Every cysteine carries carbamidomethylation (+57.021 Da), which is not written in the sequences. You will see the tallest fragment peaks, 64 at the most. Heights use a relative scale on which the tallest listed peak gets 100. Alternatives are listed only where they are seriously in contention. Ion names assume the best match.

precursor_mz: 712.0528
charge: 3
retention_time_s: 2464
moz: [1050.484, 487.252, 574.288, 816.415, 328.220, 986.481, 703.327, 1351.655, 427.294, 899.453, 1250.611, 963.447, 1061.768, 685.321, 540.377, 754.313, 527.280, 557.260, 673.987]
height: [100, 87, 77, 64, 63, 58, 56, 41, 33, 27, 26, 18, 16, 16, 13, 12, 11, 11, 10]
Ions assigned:
328.220 b3
427.294 b4
487.252 y4
540.377 b5
557.260 y5-NH3
574.288 y5
685.321 y6-H2O
703.327 y6
816.415 y7
899.453 y8-CH4SO
963.447 y8
986.481 y9-CH4SO
1050.484 y9
1250.611 y11
1351.655 y12
Putative IDs:
  TLLVLSGVTSISM(ox)LESPENK (confidence 0.99)
Chemical formula: C92H160N22O33S; Theoretical neutral mass: 2133.1239 Da; Explained intensity: 93%; Cleavages seen: 11 of 19; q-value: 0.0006

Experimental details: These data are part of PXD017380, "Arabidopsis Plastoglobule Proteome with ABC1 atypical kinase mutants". Organism(s): Arabidopsis thaliana. Recorded for this sample: strain: Col-0; time: 2.5 weeks growth; medium: soil, 16 hour photoperiod. Protein cleavage by trypsin. Mass spectrometer: Q Exactive.